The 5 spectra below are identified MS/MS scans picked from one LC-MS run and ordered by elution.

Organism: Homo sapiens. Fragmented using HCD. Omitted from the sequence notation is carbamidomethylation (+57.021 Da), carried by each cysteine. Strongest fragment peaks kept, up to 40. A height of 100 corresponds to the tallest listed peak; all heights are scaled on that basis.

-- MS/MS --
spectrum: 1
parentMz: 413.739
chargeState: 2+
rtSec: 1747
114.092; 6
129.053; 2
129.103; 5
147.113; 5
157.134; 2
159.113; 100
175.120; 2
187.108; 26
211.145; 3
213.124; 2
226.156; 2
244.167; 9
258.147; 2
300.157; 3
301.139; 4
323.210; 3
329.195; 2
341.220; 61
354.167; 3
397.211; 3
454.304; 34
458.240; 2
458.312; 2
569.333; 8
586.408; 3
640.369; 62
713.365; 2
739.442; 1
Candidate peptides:
* SVADLPPK (very strong, 99%)
Peak identities: 147.113 is y1; 244.167 is y2; 341.220 is y3; 454.304 is y4; 569.333 is y5; 640.369 is y6; 739.442 is y7; 187.108 is b2; 258.147 is b3; 129.103 is y1-H2O; 226.156 is y2-H2O; 323.210 is y3-H2O; 159.113 is a2; 211.145 is int. LP; 300.157 is int. ADL; 397.211 is int. ADLP

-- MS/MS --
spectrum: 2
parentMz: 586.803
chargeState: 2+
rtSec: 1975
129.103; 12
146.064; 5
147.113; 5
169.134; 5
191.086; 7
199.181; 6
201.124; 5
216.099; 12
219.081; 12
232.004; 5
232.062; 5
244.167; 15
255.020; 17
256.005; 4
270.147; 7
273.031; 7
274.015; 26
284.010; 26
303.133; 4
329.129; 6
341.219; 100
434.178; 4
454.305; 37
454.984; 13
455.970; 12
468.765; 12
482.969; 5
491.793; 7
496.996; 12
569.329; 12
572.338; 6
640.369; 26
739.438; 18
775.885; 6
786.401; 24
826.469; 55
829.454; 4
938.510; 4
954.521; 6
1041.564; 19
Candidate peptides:
* MSQSVADLPPK (very strong, 99%)
Peak identities: 147.113 is y1; 244.167 is y2; 341.219 is y3; 454.305 is y4; 569.329 is y5; 640.369 is y6; 739.438 is y7; 826.469 is y8; 954.521 is y9; 1041.564 is y10; 219.081 is b2; 434.178 is b4; 129.103 is y1-H2O; 468.765 is y9-H2O++; 329.129 is b3-H2O; 191.086 is a2; 216.099 is int. SQ; 303.133 is int. SQS

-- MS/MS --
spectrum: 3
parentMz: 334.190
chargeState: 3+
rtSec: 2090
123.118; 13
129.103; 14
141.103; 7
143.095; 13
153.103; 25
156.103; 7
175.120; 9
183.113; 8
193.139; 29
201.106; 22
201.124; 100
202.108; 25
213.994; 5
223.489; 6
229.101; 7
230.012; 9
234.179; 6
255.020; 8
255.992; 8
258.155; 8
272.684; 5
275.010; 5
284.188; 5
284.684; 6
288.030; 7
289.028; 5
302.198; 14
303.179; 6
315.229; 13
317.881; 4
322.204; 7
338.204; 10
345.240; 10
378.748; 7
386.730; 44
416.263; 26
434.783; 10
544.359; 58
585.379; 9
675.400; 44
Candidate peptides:
* DLPMKLQR (strong, 90%)
Peak identities: 175.120 is y1; 303.179 is y2; 416.263 is y3; 544.359 is y4; 272.684 is y4++; 675.400 is y5; 338.204 is y5++; 386.730 is y6++; 258.155 is y6+++; 201.124 is a2; 201.106 is int. PM-CO; 229.101 is int. PM

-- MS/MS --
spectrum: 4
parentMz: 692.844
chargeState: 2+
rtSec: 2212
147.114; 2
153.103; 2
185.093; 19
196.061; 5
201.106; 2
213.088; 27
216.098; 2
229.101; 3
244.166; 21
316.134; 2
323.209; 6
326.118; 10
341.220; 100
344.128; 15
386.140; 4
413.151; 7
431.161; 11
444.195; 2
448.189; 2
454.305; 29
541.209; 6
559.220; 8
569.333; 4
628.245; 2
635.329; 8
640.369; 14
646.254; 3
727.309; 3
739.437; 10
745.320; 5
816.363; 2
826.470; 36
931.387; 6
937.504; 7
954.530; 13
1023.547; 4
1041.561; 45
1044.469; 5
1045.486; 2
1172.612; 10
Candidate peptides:
* DPMSQSVADLPPK (very strong, 99%)
Peak identities: 147.114 is y1; 244.166 is y2; 341.220 is y3; 454.305 is y4; 569.333 is y5; 640.369 is y6; 739.437 is y7; 826.470 is y8; 954.530 is y9; 1041.561 is y10; 1172.612 is y11; 635.329 is y12++; 213.088 is b2; 344.128 is b3; 431.161 is b4; 559.220 is b5; 646.254 is b6; 745.320 is b7; 816.363 is b8; 931.387 is b9; 1044.469 is b10; 323.209 is y3-H2O; 937.504 is y9-NH3; 1023.547 is y10-H2O; 326.118 is b3-H2O; 413.151 is b4-H2O; 541.209 is b5-H2O; 628.245 is b6-H2O; 727.309 is b7-H2O; 185.093 is a2; 316.134 is a3; 201.106 is int. PM-CO; 216.098 is int. SQ; 229.101 is int. PM; 444.195 is int. PMSQ

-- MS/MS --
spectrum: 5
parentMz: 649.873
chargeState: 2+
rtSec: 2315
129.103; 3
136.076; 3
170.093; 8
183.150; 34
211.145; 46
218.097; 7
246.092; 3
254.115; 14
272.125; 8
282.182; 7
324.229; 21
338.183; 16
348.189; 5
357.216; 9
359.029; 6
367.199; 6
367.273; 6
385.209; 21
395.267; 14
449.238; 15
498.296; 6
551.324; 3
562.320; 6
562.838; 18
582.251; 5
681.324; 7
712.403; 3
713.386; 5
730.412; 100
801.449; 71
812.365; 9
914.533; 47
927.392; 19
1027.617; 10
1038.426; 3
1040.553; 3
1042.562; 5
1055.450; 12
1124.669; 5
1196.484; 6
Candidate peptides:
* SSPLIAPAITNSK (very strong, 99%)
Peak identities: 348.189 is y3; 449.238 is y4; 562.320 is y5; 730.412 is y7; 801.449 is y8; 914.533 is y9; 1027.617 is y10; 1124.669 is y11; 562.838 is y11++; 272.125 is b3; 385.209 is b4; 498.296 is b5; 129.103 is y1-H2O; 712.403 is y7-H2O; 713.386 is y7-NH3; 254.115 is b3-H2O; 367.199 is b4-H2O; 551.324 is b6-H2O; 357.216 is a4; 183.150 is int. PL-CO; 211.145 is int. PL; 282.182 is int. IAP; 324.229 is int. PLI; 395.267 is int. PLIA